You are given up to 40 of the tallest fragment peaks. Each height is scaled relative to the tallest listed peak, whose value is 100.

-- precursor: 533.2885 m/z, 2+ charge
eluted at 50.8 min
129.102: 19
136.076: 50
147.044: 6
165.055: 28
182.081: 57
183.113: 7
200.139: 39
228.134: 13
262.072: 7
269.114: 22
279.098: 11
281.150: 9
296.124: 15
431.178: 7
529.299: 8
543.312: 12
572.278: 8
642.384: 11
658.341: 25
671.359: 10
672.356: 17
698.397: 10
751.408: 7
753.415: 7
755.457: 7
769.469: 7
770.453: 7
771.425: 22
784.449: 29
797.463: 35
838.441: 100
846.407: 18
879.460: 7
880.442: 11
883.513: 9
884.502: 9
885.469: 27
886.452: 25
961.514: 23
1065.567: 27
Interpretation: NLSQRVVSY
Assignment confidence: 0.99
Mods: none
Formula: C46H76N14O15
Mass error: +0.9 ppm
Bond coverage: 5 of 8
Source protein: Probable ATP-dependent RNA helicase DHX37 (DHX37, Q8IY37)
Organism: Homo sapiens
Neutral mass: 1064.562 Da
Stretches of unproven order: N1-L2, Q4-V6
Ion assignments: 136.076: Imm-Y, 182.081: y1, 200.139: a2, 228.134: b2, 269.114: y2, 698.397: b6, 751.408: y6, 769.469: a7, 797.463: b7, 838.441: y7, 884.502: b8, 1065.567: prec

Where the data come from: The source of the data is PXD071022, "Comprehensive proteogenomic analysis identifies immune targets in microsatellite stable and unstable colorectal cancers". Species of origin: Homo sapiens. Recorded for this sample: material: primary tumor tissue (colon); clinical group: colorectal adenocarcinoma; extract: HLA class I peptides (W6/32 immunoprecipitation). The samples were not digested with a protease. Instrument: Orbitrap Ascend.